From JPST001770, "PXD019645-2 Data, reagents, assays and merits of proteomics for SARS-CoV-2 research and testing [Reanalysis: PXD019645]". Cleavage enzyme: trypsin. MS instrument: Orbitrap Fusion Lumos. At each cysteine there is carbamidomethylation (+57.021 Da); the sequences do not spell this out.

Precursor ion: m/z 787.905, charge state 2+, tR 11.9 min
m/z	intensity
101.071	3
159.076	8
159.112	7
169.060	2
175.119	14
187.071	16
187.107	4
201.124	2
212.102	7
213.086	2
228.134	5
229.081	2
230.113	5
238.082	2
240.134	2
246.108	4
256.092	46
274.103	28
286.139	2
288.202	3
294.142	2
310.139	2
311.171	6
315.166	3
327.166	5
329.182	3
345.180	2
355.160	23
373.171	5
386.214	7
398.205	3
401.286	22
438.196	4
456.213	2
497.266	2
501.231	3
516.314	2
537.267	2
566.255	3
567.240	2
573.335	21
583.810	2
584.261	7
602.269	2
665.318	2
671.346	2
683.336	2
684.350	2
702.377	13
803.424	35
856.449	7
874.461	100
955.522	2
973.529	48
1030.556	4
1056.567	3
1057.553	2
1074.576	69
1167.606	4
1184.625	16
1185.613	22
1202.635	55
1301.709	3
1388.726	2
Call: DASVQTVATEGDLLR
Match confidence: 99%
PTMs: none
Molecular formula: C65H111N19O26
Backbone bonds with an ion: 13 of 14
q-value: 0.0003
Precursor neutral mass: 1573.795 Da
Residues whose order the peaks leave open: D1-A2
Assignments:
m/z 101.071: imm Q
m/z 159.076: a2
m/z 159.112: int SV-CO
m/z 169.060: b2-H2O
m/z 175.119: y1
m/z 187.071: b2
m/z 187.107: int SV
m/z 201.124: int TV
m/z 212.102: int QT-H2O
m/z 228.134: int VQ
m/z 230.113: int QT
m/z 246.108: a3
m/z 256.092: b3-H2O
m/z 274.103: b3
m/z 286.139: int GDL
m/z 288.202: y2
m/z 311.171: int VQT-H2O
m/z 315.166: int SVQ
m/z 329.182: int VQT
m/z 355.160: b4-H2O
m/z 373.171: b4
m/z 401.286: y3
m/z 501.231: b5
m/z 516.314: y4
m/z 573.335: y5
m/z 584.261: b6-H2O
m/z 683.336: b7-H2O
m/z 702.377: y6
m/z 803.424: y7
m/z 856.449: y8-H2O
m/z 874.461: y8
m/z 955.522: y9-H2O
m/z 973.529: y9
m/z 1056.567: y10-H2O
m/z 1057.553: y10-NH3
m/z 1074.576: y10
m/z 1184.625: y11-H2O
m/z 1185.613: y11-NH3
m/z 1202.635: y11
m/z 1301.709: y12
m/z 1388.726: y13